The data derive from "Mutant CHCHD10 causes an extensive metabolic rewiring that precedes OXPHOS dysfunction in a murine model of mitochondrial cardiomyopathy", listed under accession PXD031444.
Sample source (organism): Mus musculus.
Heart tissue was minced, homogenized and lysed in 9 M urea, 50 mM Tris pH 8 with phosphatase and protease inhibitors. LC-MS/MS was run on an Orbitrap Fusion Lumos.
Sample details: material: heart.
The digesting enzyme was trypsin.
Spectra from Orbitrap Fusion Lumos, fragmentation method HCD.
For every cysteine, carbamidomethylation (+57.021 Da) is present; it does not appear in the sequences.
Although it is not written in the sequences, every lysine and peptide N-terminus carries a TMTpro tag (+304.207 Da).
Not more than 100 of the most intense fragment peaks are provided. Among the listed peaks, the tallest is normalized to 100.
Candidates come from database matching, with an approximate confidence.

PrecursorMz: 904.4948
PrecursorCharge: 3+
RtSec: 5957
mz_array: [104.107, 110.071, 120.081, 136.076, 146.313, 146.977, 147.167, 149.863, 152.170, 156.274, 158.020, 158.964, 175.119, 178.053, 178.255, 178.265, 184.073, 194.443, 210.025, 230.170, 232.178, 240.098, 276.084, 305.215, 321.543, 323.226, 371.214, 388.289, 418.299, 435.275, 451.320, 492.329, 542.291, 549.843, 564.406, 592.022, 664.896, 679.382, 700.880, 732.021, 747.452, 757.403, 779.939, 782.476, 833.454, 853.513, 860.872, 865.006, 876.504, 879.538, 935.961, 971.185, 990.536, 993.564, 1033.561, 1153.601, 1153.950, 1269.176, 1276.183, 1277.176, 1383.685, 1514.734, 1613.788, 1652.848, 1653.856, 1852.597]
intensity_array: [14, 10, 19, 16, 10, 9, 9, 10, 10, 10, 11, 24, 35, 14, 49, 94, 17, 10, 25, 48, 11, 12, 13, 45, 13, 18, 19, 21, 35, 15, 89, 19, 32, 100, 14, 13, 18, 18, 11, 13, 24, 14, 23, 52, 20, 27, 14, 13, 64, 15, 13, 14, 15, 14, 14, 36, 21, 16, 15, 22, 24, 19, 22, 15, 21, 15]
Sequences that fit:
#1 KFVDVMTEYNEAQILFR: confident, 99%
Monoisotopic mass: 2710.4650 Da
Bond coverage: 10 of 16
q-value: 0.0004
Protein: Syntaxin-2 (Stx2, Q00262)
Location: 126-142
Marked peaks: 175.12 y1, 435.28 y3, 747.45 y6, 876.50 y7, 990.54 y8, 1153.60 y9, 1383.69 y11, 1514.73 y12, 1613.79 y13, 492.33 b3(2+), 549.84 b4(2+), 664.90 b6(2+), 779.94 b8(2+), 1269.18 b16(2+), 120.08 imm. F, 136.08 imm. Y, 305.22 tag ion